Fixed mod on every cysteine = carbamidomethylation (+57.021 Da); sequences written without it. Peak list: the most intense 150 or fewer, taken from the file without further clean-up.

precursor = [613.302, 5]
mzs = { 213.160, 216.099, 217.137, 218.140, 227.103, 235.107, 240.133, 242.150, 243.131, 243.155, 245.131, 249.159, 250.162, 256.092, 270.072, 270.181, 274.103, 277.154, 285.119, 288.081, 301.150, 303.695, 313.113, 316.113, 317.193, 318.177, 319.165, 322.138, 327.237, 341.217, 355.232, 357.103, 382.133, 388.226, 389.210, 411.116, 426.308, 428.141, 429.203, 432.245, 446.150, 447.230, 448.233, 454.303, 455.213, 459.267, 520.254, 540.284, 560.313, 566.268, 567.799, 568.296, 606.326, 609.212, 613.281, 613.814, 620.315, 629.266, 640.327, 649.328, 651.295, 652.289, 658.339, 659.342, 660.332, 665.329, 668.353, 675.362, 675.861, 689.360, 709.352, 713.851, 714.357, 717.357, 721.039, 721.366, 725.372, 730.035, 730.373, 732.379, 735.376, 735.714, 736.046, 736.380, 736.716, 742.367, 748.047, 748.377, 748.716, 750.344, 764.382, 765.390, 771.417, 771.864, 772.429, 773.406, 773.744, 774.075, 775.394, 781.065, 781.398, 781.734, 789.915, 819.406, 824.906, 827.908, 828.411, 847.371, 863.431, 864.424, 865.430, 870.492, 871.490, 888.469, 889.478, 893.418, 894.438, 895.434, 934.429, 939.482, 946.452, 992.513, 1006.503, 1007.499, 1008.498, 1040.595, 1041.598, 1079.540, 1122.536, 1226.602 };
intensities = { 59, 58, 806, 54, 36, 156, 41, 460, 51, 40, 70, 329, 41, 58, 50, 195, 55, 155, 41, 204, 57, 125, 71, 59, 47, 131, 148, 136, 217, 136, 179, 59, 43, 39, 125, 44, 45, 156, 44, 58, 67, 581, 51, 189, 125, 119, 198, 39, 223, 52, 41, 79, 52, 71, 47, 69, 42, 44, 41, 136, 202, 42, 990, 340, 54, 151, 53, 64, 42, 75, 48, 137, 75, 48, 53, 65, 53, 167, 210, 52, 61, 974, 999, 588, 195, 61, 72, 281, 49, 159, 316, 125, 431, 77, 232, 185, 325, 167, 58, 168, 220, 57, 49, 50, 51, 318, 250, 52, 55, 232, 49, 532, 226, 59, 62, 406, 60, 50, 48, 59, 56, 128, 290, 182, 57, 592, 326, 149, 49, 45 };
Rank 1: DGDSAYLVTNNHVVKDAEKLEIMMANGK 99%
Mods: none
Theoretical neutral mass: 3061.4849 Da
Backbone bonds with an ion: 14 of 27
Protein: Trypsin-like peptidase domain-containing protein (IGS65_007600, A0AAX1K1I7)
Protein's organism: Streptococcus mutans
Ions assigned: 270.072 b3-H2O, 288.081 b3, 301.150 y3-NH3, 318.177 y3, 357.103 b4-H2O, 389.210 y4, 428.141 b5-H2O, 446.150 b5, 520.254 y5, 567.799 y10++, 609.212 b6, 651.295 y6, 748.047 y20+++, 764.382 y7, 765.390 y7 iso1, 781.065 y21+++, 781.398 y21+++ iso1, 781.734 y21+++ iso2, 888.469 y16++, 893.418 y8, 1006.503 y9, 1007.499 y9 iso1, 1008.498 y9 iso2

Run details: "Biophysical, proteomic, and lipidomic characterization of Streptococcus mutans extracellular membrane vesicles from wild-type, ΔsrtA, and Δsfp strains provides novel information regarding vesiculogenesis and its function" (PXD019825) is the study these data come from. Biological source: Streptococcus mutans serotype C. Sample conditions: material: cytoplasmic membrane; medium: Terleckyj defined medium; genotype: srtA deletion. The digesting enzyme was trypsin. Instrument | Q Exactive HF.